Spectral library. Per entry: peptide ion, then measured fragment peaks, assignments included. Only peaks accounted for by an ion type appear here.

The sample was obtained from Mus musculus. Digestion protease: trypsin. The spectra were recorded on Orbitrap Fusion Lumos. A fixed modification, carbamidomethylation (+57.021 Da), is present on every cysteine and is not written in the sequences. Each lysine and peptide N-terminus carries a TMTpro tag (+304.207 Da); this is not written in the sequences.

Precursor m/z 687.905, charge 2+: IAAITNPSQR
158.092 11 y1-NH3
175.118 83 y1
286.150 17 y2-NH3
295.139 11 int. TNP-H2O
305.213 100 whole tag
313.150 14 int. TNP
390.302 41 a1
418.297 69 b1
470.234 84 y4-NH3
487.261 55 y4
489.335 42 b2
560.371 69 b3
584.277 35 y5-NH3
601.305 26 y5
673.455 42 b4
702.352 12 y6
774.503 10 b5
888.546 11 b6
957.508 22 y9
P(correct): 99%

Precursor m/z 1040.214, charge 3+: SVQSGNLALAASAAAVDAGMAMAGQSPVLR
158.092 6 y1-NH3
169.133 8 int. PV-CO
175.118 24 y1
197.128 5 int. PV
212.103 6 int. AAS-H2O
228.134 5 int. VQ
230.113 6 int. AAS
244.092 6 int. DAG
288.202 5 y2
305.213 18 whole tag
484.323 10 y4
491.314 9 b2
571.355 14 y5
619.372 26 b3
756.435 7 y7
827.473 11 y8
877.467 47 b6
990.552 100 b7
1061.587 97 b8
1174.674 24 b9
1217.610 15 y12
1245.708 21 b10
1288.642 14 y13
1403.665 32 y14
P(correct): 98%

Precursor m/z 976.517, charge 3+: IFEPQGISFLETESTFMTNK
120.080 18 imm(F)
183.112 3 int. IS-H2O
201.122 3 int. IS
203.102 2 int. ET-CO
207.112 4 int. SF-CO
213.086 4 int. ET-H2O
215.138 3 int. LE-CO
226.118 14 int. PQ
231.096 4 int. ET
233.164 4 int. FL-CO
235.107 5 int. SF
243.133 5 int. LE
261.159 4 int. FL
283.139 6 int. PQG
305.213 21 whole tag
348.191 3 int. ISF
390.302 8 a1
396.221 2 int. PQGI
418.297 36 b1
451.319 28 y1
565.363 36 b2
666.410 32 y3
694.407 100 b3
797.448 14 y4
919.517 26 b5
944.517 10 y5
1045.565 4 y6
1061.626 5 a7
1089.622 23 b7
1115.564 4 y7-NH3
1132.593 5 y7
1158.644 22 b8-H2O
1176.653 11 b8
1305.706 4 b9-H2O
1323.715 4 b9
P(correct): 99%